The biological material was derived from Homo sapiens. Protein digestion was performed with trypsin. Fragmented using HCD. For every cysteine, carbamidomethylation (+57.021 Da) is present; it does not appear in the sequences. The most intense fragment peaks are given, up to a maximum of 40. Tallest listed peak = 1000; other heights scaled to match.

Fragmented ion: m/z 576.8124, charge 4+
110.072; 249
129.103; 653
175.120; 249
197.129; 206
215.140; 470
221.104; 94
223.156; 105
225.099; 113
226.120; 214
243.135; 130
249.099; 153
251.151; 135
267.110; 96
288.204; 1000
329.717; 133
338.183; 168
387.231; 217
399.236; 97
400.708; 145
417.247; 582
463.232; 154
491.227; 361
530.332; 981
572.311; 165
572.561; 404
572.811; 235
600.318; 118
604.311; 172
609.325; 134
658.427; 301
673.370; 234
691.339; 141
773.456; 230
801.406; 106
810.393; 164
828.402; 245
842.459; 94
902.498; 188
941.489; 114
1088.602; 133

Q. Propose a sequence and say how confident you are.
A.
1. ELEHLSHIKESVEDKLELR 99%

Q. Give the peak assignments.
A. H immonium at 110.072, y1 at 175.120, a2 at 215.140, int(HL-CO) at 223.156, int(SH) at 225.099, b2 at 243.135, int(EH-H2O) at 249.099, int(HL) at 251.151, int(EH) at 267.110, y2 at 288.204, y5++ at 329.717, int(HLS) at 338.183, y6++ at 387.231, y3-H2O at 399.236, y3 at 417.247, b4-H2O at 491.227, y4 at 530.332, p-H2O++++ at 572.311, p-NH3++++ at 572.561, p-NH3++++ iso1 at 572.811, b5-H2O at 604.311, y10++ at 609.325, y5 at 658.427, y11++ at 673.370, b6-H2O at 691.339, y6 at 773.456, b7-H2O at 828.402, y7 at 902.498, b8-H2O at 941.489, y9 at 1088.602

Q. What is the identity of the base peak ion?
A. Peak at m/z 288.204, assigned y2: the last 2 residues (LR), charge 1+.

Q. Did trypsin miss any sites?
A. 2 (after K9 and K15).

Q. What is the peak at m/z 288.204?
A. What appears at m/z 288.204 is y2, namely the last 2 residues (LR), charge 1+.

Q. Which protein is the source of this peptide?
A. THO complex subunit 7 (THOC7, Q6I9Y2), residues 145 to 163.